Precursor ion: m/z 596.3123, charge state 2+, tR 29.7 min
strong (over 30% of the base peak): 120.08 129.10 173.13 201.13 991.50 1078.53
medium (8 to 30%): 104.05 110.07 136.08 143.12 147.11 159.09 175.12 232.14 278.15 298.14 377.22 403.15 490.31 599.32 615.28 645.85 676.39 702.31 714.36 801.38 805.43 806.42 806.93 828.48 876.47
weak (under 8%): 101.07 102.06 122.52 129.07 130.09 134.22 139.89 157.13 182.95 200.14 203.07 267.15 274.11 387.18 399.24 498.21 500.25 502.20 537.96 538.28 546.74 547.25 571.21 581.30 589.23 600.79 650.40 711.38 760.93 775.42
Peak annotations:
| m/z | ion |
|---|---|
| 147.11 | y1 +K |
| 278.15 | y2 +M |
| 377.22 | y3 +V |
| 490.31 | y4 +L |
| 676.39 | y5 +W |
| 805.43 | y6 +E |
| 876.47 | y7 +A |
| 991.50 | y8 +D |
| 1078.53 | y9 +S |
| 201.13 | b2 +IS |
| 702.31 | b6 |
| 129.10 | y1-18 |
| 130.09 | y1-17 |
| 298.14 | b3-18 |
| 173.13 | a2 |
| 203.07 | internal-SD |
| 274.11 | internal-SDA |
| 399.24 | internal-WLV |
| 403.15 | internal-SDAE |
| 502.20 | internal-DAEW |
| 102.06 | immonium E |
| 104.05 | immonium M |
| 159.09 | immonium W |
Top candidate: ISDAEWLVMK (very high, 99%)
Modifications: none; Chemical formula: C54H86N12O16S; Monoisotopic mass: 1190.6005 Da; Precursor mass error: +8.0 ppm; Share of listed intensity explained: 60%; Protein match: Penicillinase repressor (DEACI_0898, A0A8S0XAQ8); Protein positions: 8-17; Species: Acididesulfobacillus acetoxydans; Order not fixed by the main ion series: none

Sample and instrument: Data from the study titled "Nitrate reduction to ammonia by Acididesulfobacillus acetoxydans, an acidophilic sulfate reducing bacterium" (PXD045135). The sample comes from Acididesulfobacillus acetoxydans. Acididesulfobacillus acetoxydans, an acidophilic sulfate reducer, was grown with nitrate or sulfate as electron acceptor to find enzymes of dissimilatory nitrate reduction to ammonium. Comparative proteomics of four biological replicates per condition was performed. Experimental condition: strain: DSM 29876; material: cells; medium: anoxic basal medium with glycerol and yeast extract; time: mid-exponential phase; treatment: nitrate as electron acceptor (20 mM nitrate). Digestion protease: trypsin. Measured on Orbitrap Exploris 480 (HCD).